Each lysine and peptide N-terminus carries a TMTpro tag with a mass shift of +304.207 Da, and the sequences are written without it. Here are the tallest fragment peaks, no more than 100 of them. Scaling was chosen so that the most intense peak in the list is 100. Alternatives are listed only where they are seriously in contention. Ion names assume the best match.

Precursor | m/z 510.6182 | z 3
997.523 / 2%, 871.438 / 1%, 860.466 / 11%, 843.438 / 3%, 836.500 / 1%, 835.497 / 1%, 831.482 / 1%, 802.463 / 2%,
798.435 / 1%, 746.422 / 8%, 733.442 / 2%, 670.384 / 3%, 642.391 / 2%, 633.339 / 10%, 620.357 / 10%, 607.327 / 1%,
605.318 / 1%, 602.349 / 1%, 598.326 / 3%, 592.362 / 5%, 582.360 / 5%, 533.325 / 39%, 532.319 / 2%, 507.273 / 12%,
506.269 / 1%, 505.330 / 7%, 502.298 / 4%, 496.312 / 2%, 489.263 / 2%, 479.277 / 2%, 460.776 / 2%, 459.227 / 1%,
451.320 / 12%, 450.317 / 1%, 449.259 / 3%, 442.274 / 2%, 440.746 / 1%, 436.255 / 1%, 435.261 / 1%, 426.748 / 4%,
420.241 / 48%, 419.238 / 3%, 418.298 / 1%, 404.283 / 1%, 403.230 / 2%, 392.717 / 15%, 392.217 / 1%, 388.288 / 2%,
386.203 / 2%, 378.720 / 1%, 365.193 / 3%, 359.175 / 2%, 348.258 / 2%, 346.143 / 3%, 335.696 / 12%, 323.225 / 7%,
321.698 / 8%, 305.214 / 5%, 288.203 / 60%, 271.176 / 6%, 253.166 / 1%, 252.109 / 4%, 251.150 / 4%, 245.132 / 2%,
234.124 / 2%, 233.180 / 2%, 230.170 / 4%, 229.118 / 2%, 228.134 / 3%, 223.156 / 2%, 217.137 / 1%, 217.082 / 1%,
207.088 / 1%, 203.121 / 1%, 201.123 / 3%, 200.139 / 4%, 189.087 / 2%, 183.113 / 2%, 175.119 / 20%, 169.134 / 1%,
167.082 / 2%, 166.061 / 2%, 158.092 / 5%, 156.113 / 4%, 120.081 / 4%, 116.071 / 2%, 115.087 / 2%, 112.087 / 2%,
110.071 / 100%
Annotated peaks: 175.119 (y1), 288.203 (y2), 403.230 (y3), 502.298 (y4), 633.339 (y5), 746.422 (y6), 860.466 (y7), 997.523 (y8), 420.241 (b1), 533.325 (b2), 670.384 (b3), 335.696 (b3²⁺), 392.717 (b4²⁺), 449.259 (b5²⁺), 158.092 (y1-NH3), 271.176 (y2-NH3), 386.203 (y3-NH3), 843.438 (y7-NH3), 440.746 (b5-NH3²⁺), 506.269 (b6-NH3²⁺), 505.330 (a2), 642.391 (a3), 200.139 (int(NL-CO)), 201.123 (int(DL-CO)), 217.137 (int(LM-CO)), 223.156 (int(LH-CO)), 228.134 (int(NL)), 229.118 (int(DL)), 245.132 (int(LM)), 251.150 (int(LH)), 252.109 (int(HN)), 346.143 (int(MVD)), 359.175 (int(NLM)), 365.193 (int(LHN)), 459.227 (int(LMVD)), 110.071 (immonium H), 112.087 (immonium R-NH3), 305.214 (intact tag)
Plausible peptides:
1) DLHNLMVDLR (confident, 99%)
Calculated monoisotopic mass: 1528.8356 Da
Mass error: -1.9 ppm
Bonds covered: 9 of 9
Protein: Mitochondrial potassium channel (CCDC51, Q96ER9)
Position in protein: 261-270
Organism: Homo sapiens
Stretches of unproven order: none

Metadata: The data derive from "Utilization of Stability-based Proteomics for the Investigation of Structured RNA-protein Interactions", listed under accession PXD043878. Sampled organism(s): Homo sapiens. Recorded for this sample: strain: LNCaP; material: nuclear lysate. Cleaved with trypsin. Peptides were fragmented with HCD and the spectra were recorded on Orbitrap Exploris 480.